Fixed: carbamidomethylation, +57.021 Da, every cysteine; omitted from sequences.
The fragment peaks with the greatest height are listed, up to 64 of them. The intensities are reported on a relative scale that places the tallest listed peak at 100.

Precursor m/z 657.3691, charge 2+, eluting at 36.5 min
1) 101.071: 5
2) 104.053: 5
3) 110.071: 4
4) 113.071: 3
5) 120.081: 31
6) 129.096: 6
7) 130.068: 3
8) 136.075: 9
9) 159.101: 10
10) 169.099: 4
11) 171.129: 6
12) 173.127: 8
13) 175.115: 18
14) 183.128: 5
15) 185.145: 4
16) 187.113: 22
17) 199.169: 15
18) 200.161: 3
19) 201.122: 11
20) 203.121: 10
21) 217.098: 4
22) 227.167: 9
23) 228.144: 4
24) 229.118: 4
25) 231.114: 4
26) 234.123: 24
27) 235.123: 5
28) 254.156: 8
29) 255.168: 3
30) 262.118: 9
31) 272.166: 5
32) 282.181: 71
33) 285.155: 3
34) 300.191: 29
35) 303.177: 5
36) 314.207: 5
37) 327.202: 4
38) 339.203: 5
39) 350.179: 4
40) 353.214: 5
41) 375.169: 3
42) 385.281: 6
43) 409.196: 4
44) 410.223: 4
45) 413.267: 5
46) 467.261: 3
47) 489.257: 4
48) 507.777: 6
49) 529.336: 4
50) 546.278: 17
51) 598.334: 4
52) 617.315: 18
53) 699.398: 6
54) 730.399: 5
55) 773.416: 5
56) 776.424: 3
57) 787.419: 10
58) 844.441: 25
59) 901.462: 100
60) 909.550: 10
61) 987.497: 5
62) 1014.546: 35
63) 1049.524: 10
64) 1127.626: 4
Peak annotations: 101.071: imm Q; 169.099: b2-H2O; 173.127: int(SI-CO); 201.122: int(SI); 282.181: b3-H2O; 285.155: int(LGGG); 300.191: b3; 303.177: y2; 314.207: int(SIL); 489.257: y3; 507.777: y10²⁺; 546.278: y4; 617.315: y5; 730.399: y6; 787.419: y7; 844.441: y8; 901.462: y9; 1014.546: y10; 1127.626: y11
Putative peptide: VSILGGGLAGWQR, very high, 99%
PTMs: none; Formula: C59H96N18O16; Theoretical neutral mass: 1312.7252 Da; Error: -1.2 ppm; Explained intensity: 53%; Bond coverage: 10 of 12; From protein: 3-mercaptopyruvate sulfurtransferase (sseA, P58388); Taxon: Escherichia coli; Residues the ladder does not order: V1-S2, Q12-R13

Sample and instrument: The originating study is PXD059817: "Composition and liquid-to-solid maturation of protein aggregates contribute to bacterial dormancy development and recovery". The sample originates from Escherichia coli. Digest: trypsin. The mass spectrometer was Q Exactive HF.